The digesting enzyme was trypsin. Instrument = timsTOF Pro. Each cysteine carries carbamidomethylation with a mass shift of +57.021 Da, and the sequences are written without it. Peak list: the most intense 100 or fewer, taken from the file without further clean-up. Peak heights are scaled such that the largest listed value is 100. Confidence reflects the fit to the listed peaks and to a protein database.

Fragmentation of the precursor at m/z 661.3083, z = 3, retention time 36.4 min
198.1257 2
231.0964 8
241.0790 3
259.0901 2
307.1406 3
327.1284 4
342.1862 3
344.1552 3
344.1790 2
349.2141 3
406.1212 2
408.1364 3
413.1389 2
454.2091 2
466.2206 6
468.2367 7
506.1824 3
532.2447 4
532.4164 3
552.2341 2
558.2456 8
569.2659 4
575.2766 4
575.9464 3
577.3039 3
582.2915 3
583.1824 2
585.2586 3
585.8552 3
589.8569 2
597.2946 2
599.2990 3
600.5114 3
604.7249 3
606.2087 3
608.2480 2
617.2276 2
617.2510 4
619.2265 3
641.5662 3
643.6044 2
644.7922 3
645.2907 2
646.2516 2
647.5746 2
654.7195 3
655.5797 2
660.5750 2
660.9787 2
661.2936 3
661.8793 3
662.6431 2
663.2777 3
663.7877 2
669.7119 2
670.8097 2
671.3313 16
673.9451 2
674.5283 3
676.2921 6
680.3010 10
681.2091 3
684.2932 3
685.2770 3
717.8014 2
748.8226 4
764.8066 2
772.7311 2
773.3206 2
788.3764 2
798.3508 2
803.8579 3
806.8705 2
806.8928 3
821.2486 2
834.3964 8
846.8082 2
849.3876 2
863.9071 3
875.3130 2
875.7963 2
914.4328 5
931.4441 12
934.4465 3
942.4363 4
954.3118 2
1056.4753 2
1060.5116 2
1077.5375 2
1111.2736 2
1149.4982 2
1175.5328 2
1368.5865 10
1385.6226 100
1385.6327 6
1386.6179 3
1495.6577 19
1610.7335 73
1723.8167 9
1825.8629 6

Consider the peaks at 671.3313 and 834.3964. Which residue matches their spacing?
The gap comes to 163.0651. The residue that fits is tyrosine (Y), residue mass 163.0633.

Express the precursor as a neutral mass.
By the relation M = (m/z − 1.00728) × 3, M is 1980.903 Da.

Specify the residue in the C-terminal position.
Lysine (K).

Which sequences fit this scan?
EELPQPNDQPYINHCK
Certainty: 99%
Other possibilities: -

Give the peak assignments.
* 231.0964 = a2
* 241.0790 = b2-18
* 259.0901 = b2
* 307.1406 = y2
* 327.1284 = int. PND
* 344.1790 = a3
* 466.2206 = y7(2+)
* 558.2456 = y4
* 575.2766 = y14(3+)
* 597.2946 = b5
* 644.7922 = y10(2+)
* 645.2907 = y10(2+) isotope
* 671.3313 = y5
* 680.3010 = int. PQPNDQ
* 748.8226 = y12-17(2+)
* 834.3964 = y6
* 914.4328 = y7-17
* 931.4441 = y7
* 1368.5865 = y11-17
* 1385.6226 = y11
* 1386.6179 = y11 isotope
* 1495.6577 = y12-18
* 1610.7335 = y13
* 1723.8167 = y14